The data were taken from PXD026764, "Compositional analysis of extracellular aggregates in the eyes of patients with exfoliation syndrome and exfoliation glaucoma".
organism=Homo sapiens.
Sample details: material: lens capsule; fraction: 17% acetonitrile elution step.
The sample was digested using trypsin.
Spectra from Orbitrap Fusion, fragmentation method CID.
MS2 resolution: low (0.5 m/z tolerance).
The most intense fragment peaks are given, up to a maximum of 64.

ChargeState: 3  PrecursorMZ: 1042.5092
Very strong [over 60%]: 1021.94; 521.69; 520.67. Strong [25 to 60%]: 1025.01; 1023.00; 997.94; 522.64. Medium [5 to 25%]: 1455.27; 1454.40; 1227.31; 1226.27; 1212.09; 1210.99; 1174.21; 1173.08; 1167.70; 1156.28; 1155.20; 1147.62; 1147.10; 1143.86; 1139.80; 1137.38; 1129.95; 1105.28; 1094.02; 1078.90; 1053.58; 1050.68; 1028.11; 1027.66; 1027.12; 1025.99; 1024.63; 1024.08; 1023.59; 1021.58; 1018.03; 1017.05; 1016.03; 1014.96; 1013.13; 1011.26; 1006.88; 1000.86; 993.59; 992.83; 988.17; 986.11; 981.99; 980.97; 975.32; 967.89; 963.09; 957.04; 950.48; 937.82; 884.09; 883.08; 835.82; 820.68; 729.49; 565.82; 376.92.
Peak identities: -
Best candidate: none found